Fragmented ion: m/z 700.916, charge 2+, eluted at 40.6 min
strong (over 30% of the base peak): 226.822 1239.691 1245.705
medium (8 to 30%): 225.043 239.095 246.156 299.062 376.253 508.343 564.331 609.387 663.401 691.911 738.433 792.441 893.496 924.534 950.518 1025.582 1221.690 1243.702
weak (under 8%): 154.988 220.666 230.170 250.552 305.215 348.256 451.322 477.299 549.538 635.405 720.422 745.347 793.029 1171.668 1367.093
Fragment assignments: {"y1": 451.322, "y2": 508.343, "y3": 609.387, "y4": 738.433, "y6": 924.534, "y7": 1025.582, "b1": 376.253, "b2": 477.299, "b3": 564.331, "b4": 663.401, "b5": 792.441, "b6": 893.496, "b7": 950.518, "y4-H2O": 720.422, "a1": 348.256, "a4": 635.405, "precursor-H2O²⁺": 691.911, "tag ion": 305.215}
Proposed peptide: (tmtpro)-ATSVQ(deam)TGK(tmtpro)
Reliability: 99%
PTMs: a TMTpro tag on the N-terminus, deamidation on Q5 and a TMTpro tag on K8
Monoisotopic mass: 1399.8168 Da
Cleavages seen: 7 of 7
Measured neutral mass: 1399.817 Da
Residues whose order the peaks leave open: none

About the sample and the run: Protease for the digest: trypsin. The mass spectrometer was Orbitrap Fusion Lumos.